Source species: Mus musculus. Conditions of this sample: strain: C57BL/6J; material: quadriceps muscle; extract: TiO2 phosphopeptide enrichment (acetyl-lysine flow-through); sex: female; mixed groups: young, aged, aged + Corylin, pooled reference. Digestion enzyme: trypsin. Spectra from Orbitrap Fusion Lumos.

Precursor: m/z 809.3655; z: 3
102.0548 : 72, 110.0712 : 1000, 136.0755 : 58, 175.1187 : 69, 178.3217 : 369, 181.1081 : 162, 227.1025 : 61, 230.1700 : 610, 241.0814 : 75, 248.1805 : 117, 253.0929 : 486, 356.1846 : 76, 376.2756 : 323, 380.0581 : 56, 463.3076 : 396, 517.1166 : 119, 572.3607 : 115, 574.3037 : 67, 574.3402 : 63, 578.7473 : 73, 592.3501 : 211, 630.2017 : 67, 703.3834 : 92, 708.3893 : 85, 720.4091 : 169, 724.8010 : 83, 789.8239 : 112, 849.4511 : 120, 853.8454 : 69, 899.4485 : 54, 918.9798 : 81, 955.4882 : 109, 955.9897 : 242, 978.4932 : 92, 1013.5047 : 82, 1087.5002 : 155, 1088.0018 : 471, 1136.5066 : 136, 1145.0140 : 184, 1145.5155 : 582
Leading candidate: HDC[+45.9877]DLLREQYEEEQESK[+229.1629]
ID confidence: high
Mods: methylthio (MMTS) blocking on C3 and a TMT 6/10/11-plex tag on K17; Molecular formula: C97[13C]4H157N26[15N]O38S2; Monoisotopic mass: 2425.0729 Da; Explained intensity: 66%; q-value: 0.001; Protein match: Myosin-2 (Myh2, G3UW82); Residues: 1345-1361; Observed mass: 2425.075 Da; Residues the ladder does not order: C3-D4, L6-Q9, Y10-E11
Matched peaks: [(102.0548, "immonium E"), (110.0712, "immonium H"), (136.0755, "immonium Y"), (230.1700, "intact tag"), (253.0929, "b2"), (376.2756, "y1"), (380.0581, "internal DC[+45.9877]D"), (463.3076, "y2"), (517.1166, "b4"), (574.3402, "y3-H2O"), (578.7473, "b9 2+"), (592.3501, "y3"), (630.2017, "b5"), (703.3834, "y4-NH3"), (720.4091, "y4"), (724.8010, "b11 2+"), (849.4511, "y5"), (853.8454, "b13 2+"), (955.4882, "y13 2+"), (955.9897, "y13 2+ isotope"), (978.4932, "y6"), (1087.5002, "y15 2+"), (1136.5066, "y16-NH3 2+"), (1145.0140, "y16 2+")]